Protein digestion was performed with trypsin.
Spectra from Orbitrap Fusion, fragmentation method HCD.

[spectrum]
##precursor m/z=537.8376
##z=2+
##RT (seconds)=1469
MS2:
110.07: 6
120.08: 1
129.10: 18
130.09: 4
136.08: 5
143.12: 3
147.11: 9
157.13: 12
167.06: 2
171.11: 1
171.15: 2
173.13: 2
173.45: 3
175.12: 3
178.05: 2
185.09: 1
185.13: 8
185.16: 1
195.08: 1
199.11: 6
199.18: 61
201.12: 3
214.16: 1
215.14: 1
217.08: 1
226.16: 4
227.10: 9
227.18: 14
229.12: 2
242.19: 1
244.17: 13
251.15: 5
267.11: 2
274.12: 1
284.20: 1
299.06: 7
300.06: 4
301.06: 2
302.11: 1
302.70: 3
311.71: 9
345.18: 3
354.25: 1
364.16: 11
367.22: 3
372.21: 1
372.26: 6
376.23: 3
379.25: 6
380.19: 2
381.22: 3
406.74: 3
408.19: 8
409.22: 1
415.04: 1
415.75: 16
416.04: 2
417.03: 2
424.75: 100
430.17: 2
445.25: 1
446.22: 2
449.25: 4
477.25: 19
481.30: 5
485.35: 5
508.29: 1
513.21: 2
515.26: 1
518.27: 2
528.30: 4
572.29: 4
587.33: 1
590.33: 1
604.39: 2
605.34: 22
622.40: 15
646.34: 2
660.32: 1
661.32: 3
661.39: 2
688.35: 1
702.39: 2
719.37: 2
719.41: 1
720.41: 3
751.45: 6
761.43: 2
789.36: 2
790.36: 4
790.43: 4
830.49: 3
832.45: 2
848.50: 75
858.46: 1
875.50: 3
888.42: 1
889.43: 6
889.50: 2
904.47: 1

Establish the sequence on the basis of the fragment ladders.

The precursor sits at m/z 537.8376 with charge 2+, so the neutral mass is 1073.661 Da.

y ions: C-terminus first, starting mass water plus a proton (19.018):
y1 147.11: +128.09 = K
y2 244.17: +97.06 = P
y3 372.26: +128.09 = K
y4 485.35: +113.09 = L/I
y5 622.40: +137.05 = H
y6 751.45: +129.05 = E
y7 848.50: +97.05 = P
Delta (MH+ - last y): 226.17 = a gap consistent with L/I + L/I

b-ion ladder, read starting at the N-terminus, from a single proton (1.007):
b2 227.18: +226.17 = a gap consistent with L/I + L/I
b ion 590.33: +363.15 = a stretch of undetermined residues

Sequence with mass gaps: (226.17 Da)PEHLKPK. I and L are not distinguished.

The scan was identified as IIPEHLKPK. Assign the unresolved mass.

- II: calculated 226.168, observed 226.17
Calculated mass 1073.660 Da; observed 1073.661 Da.

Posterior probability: 0.99
Marked peaks:
mz,ion
147.11,y1
244.17,y2
372.26,y3
485.35,y4
622.40,y5
311.71,y5(2+)
751.45,y6
376.23,y6(2+)
848.50,y7
424.75,y7(2+)
481.30,y8(2+)
227.18,b2
590.33,b5
129.10,y1-18
130.09,y1-17
226.16,y2-18
354.25,y3-18
367.22,y6-18(2+)
830.49,y7-18
415.75,y7-18(2+)
199.18,a2
199.11,int. PE-28
227.10,int. PE
242.19,int. LK
251.15,int. HL
267.11,int. EH
364.16,int. PEH
379.25,int. HLK
380.19,int. EHL
477.25,int. IPEH
508.29,int. EHLK
605.34,int. PEHLK
702.39,int. PEHLKP
110.07,immonium H